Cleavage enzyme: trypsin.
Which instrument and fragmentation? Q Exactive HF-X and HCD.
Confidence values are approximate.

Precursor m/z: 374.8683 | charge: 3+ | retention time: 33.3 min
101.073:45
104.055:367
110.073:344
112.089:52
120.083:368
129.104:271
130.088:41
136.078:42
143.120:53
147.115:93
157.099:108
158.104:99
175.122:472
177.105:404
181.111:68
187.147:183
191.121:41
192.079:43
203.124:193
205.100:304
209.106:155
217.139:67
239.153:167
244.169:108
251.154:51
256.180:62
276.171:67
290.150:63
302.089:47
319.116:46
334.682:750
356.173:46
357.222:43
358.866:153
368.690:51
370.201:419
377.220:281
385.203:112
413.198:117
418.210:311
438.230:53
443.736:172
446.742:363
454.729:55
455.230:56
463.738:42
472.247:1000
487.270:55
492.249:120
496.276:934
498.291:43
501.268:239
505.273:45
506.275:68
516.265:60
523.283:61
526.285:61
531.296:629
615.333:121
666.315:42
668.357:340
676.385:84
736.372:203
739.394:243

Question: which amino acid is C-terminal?
R, arginine.

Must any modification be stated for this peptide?
No, none to report.

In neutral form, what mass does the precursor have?
1121.583 Da = 3 × (m/z − 1.00728).

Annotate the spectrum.
104.06 -> imm. M, 112.09 -> imm. R-NH3, 120.08 -> imm. F, 175.12 -> y1+, 203.12 -> a2+, 276.17 -> y2+, 368.69 -> y6++, 377.22 -> y3+, 438.23 -> y7-NH3++, 446.74 -> y7++, 487.27 -> y8-H2O++, 492.25 -> y4+, 496.28 -> y8++, 516.27 -> RPFD internal, 736.37 -> y6+

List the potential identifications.
1. MVRPFDTTR - 99%